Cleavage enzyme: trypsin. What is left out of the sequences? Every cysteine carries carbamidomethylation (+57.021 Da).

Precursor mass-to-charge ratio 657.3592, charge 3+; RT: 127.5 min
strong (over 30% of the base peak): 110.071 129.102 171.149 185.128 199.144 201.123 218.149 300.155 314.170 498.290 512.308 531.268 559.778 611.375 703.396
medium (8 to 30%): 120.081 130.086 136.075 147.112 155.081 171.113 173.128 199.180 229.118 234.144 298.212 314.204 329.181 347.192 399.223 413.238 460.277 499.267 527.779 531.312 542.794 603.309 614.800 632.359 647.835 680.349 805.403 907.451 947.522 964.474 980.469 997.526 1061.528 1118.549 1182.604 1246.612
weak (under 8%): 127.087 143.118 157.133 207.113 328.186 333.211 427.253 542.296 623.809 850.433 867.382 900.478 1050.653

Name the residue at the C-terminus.
It is lysine (K).

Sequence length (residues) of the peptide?
Its length is 21 residues.

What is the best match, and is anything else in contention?
* VVDIAIIGAGPGGM[+15.9949]ATAIEAK, confident

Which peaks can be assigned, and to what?
y1 147.112, y2 218.149, y3 347.192, y4 460.277, y5 531.312, y6 632.359, y7 703.396, y8 850.433, y9 907.451, y10 964.474, y11 1061.528, y11^2 531.268, y12 1118.549, y12^2 559.778, y14 1246.612, y14^2 623.809, y15^2 680.349, b2 199.144, b3 314.170, b4 427.253, b5 498.290, b6 611.375, y1-H2O 129.102, y1-NH3 130.086, y2-NH3 201.123, y3-H2O 329.181, y10-CH4SO 900.478, y11-CH4SO 997.526, y11-CH4SO^2 499.267, y12-CH4SO^2 527.779, y14-CH4SO 1182.604, y14-H2O^2 614.800, a2 171.149, int. GP-CO 127.087, int. IG-CO 143.118, int. GP 155.081, int. IA-CO 157.133, int. IG 171.113, int. IA 185.128, int. DI 229.118, int. IAI 298.212, int. DIA 300.155, int. VDI 328.186, int. VDIA 399.223, int. DIAI 413.238

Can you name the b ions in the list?
b2, b3, b4, b5 and b6.

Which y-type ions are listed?
y1, y2, y3, y4, y5, y6, y7, y8, y9, y10, y11, y12, y14 and y15.

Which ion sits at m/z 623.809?
Ion: y14^2. m/z: 623.809. Corresponds to the last 14 residues (GAGPGGMATAIEAK), charge 2+.